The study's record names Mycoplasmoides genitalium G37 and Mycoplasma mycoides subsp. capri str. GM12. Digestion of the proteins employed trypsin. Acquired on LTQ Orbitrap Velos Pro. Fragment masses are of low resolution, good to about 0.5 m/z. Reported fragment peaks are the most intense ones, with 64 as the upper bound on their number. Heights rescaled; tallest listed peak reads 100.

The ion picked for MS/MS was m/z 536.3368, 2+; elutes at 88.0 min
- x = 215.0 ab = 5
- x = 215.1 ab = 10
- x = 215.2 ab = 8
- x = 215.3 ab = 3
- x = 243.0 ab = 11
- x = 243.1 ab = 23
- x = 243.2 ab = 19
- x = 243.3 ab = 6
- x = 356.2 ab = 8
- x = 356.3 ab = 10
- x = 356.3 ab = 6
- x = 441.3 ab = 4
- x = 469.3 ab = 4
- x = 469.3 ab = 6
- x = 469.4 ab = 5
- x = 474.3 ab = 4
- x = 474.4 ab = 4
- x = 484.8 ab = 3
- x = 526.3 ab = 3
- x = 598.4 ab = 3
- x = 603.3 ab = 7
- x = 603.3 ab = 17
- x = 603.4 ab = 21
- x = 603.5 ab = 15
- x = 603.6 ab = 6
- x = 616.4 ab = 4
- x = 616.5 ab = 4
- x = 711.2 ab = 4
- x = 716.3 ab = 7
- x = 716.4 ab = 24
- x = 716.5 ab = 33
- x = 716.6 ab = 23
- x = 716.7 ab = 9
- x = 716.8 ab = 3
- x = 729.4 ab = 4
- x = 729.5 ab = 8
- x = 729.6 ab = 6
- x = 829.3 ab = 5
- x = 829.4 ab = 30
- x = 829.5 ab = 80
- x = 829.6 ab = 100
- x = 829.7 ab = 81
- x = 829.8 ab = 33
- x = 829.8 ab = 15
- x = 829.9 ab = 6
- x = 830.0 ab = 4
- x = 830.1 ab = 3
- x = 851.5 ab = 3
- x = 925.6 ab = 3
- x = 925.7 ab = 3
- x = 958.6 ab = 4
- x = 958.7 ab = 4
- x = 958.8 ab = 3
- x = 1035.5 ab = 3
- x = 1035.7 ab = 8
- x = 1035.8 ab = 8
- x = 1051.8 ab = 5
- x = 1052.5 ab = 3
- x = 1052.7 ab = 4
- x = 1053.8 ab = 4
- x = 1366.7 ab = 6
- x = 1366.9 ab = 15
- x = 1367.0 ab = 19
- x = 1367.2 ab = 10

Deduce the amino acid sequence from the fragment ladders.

Neutral precursor mass: 1070.659 Da, from m/z 536.3368 at charge 2+.

Here is the y series, read from the C-terminus and starting from water plus a proton (19.018):
y 474.4: +455.4 = an unresolved gap
y 603.4: +129.0 = E
y 716.5: +113.1 = L/I
y 829.6: +113.1 = L/I
y 958.7: +129.1 = E
End of the y ladder to MH+: 113.0 = L/I

Starting from a proton (1.007), the b series reads from the N-terminus:
b2 243.1: +242.1 = a gap (could be E + L/I, or K/Q + N, in either order)
b3 356.3: +113.2 = L/I
b4 469.3: +113.0 = L/I
b5 598.4: +129.1 = E
b 925.6: +327.2 = an unresolved gap
The gap from the last b ion to the whole peptide (MH+, less water) is 128.1, which corresponds to K/Q

Sequence with mass gaps: LELLE[gap 327.2](K/Q). Each L may be isoleucine.

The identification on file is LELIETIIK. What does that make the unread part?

Gap 327.2 -> TII (327.216)
Calculated mass 1070.659 Da; observed 1070.659 Da.

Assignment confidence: 0.99
Assignments: y4 474.4, y5 603.4, y6 716.5, y7 829.6, y8 958.7, b2 243.1, b3 356.3, b4 469.3, b5 598.4, b8 925.6, a2 215.1, a4 441.3